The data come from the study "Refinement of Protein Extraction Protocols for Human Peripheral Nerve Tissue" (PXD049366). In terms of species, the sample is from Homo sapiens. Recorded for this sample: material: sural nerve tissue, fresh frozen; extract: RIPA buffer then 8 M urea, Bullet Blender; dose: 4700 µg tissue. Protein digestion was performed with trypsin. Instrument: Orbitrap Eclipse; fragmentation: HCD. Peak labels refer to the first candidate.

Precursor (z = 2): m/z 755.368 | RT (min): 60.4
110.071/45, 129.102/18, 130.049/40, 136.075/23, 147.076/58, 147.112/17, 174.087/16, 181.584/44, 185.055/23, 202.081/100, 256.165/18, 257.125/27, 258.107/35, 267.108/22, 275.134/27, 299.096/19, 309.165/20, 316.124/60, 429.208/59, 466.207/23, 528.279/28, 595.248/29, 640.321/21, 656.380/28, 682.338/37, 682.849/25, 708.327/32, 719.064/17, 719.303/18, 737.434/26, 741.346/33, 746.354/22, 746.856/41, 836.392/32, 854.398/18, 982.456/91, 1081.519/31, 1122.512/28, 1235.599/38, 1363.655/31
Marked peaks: 147.076: y1 +Q, 275.134: y2 +Q, 854.398: y7, 982.456: y9 +GA, 1081.519: y10 +V, 202.081: b2 +NS, 316.124: b3 +N, 429.208: b4 +L, 528.279: b5 +V, 1122.512: b11, 1235.599: b12 +L, 1363.655: b13 +Q, 682.338: b13^2, 130.049: y1-NH3, 257.125: y2-H2O, 258.107: y2-NH3, 836.392: y7-H2O, 185.055: b2-NH3, 299.096: b3-NH3, 174.087: a2, 746.354: precursor-H2O^2, 746.856: precursor-NH3^2, 267.108: HE internal, 110.071: immonium H
Peptide call: NSNLVGAAHEELQQ [99%]
Elemental formula: C62H100N20O24 | Calculated monoisotopic mass: 1508.7219 Da | From protein: Prelamin-A/C (LMNA, P02545) | Location: 281-294 | Taxon: Homo sapiens | Specificity: one end was not made by the enzyme | Stretches of unproven order: N1-S2, G6-A7, A8-E11